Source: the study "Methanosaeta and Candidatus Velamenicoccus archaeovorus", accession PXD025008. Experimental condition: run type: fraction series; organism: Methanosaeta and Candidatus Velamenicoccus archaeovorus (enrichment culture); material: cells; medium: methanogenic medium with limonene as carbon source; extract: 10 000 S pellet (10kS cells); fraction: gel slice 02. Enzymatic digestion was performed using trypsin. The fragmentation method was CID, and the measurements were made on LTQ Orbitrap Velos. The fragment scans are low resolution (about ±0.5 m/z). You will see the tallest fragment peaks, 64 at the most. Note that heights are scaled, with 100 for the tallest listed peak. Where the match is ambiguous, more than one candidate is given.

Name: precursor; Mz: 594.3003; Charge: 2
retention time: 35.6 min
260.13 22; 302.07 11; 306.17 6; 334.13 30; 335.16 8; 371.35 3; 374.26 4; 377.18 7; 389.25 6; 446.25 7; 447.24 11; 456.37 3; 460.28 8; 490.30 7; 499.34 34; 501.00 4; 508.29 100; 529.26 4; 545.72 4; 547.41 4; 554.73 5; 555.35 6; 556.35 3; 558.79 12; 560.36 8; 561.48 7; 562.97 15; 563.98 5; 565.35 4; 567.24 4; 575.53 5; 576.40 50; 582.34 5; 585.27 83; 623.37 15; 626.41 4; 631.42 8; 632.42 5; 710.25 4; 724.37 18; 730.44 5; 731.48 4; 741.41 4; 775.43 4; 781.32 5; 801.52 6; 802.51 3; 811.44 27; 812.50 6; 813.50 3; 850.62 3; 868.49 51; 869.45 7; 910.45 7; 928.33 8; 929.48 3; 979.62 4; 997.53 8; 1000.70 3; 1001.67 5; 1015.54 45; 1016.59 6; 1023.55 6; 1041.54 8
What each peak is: y2+ at 260.13, b3-H2O+ at 302.07, y3-H2O+ at 371.35, b4+ at 377.18, y3+ at 389.25, b5-H2O+ at 446.25, b5-NH3+ at 447.24, y4+ at 460.28, y9-H2O++ at 499.34, y9++ at 508.29, y10++ at 558.79, b6+ at 565.35, prec-H2O++ at 585.27, y5+ at 623.37, b7-H2O+ at 710.25, y6+ at 724.37, b8-H2O+ at 781.32, y7+ at 811.44, y7+ M+1 at 812.50, y8+ at 868.49, y8+ M+1 at 869.45, b9-H2O+ at 910.45, b9+ at 928.33, b9+ M+1 at 929.48, y9-H2O+ at 997.53, y9+ at 1015.54, y9+ M+1 at 1016.59, b10-H2O+ at 1023.55, b10+ at 1041.54
Match: ATFGSTYAEIK
Confidence: secure
Modified residues: none
Precursor error: -0.8 ppm
Share of listed intensity explained: 68%
Backbone bonds with an ion: 10 of 10
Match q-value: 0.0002